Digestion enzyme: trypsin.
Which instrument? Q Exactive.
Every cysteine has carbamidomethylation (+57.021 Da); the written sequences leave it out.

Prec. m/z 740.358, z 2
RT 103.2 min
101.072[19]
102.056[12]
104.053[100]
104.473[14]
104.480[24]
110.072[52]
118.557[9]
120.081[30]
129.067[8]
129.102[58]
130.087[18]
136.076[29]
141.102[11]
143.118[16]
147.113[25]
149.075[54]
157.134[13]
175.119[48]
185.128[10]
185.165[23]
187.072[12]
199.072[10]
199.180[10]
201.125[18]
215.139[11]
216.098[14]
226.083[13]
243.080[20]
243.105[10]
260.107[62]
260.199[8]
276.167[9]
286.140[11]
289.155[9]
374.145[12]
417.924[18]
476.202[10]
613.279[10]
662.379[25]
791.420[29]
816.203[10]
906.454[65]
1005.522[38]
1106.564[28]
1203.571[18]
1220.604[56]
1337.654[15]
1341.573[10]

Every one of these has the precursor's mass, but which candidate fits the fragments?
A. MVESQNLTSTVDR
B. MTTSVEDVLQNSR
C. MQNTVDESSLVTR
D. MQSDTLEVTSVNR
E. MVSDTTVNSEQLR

Best fit: C
Series b and y, matched ions: 2 for A, 1 for B, 10 for C, 3 for D and 1 for E.

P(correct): 99%
Interpreted peaks: 101.07 (Imm-Q), 102.06 (Imm-E), 104.05 (Imm-M), 175.12 (y1), 201.13 (int. TV), 216.10 (int. NT), 243.08 (b2-17), 260.11 (b2), 276.17 (y2), 374.15 (b3), 662.38 (y6), 791.42 (y7), 906.45 (y8), 1005.52 (y9), 1106.56 (y10), 1203.57 (y11-17), 1220.60 (y11)